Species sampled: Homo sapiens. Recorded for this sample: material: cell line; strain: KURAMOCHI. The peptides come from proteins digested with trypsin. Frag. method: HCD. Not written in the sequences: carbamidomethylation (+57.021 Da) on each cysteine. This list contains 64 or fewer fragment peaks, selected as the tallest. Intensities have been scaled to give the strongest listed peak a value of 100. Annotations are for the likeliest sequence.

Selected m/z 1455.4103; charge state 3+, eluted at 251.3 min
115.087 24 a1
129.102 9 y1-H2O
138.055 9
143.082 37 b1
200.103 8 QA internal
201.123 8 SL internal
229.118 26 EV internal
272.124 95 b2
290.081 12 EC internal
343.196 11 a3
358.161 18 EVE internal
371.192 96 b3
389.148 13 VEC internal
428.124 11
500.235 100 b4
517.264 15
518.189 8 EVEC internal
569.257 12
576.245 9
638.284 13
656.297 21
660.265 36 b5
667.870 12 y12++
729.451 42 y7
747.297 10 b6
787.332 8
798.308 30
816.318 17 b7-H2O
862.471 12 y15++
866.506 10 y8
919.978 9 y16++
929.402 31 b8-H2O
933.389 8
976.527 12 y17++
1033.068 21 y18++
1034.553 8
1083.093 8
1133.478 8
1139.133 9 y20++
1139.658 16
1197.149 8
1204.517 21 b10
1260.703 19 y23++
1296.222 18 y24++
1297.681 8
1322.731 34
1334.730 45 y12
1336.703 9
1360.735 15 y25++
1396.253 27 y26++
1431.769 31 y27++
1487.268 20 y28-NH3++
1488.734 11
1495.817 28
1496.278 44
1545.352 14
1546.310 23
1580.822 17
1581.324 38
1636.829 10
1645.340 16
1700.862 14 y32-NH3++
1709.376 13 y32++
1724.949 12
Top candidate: (+43.01)-VEVECSSLQEAVQAAEAGADLVLLDNFKPEELHPTATVLK (99%)
Modified residues: carbamylation on the N-terminus; Formula: C190H307N49O66S; Monoisotopic mass: 4363.1893 Da; Intensity explained: 67%; Backbone bonds with an ion: 21 of 39; Protein's organism: Homo sapiens; Stretches of unproven order: S7-L8, Q9-E10, A11-Q13, G18-D20, L21-V22, N26-K28, P29-L32, P34-K40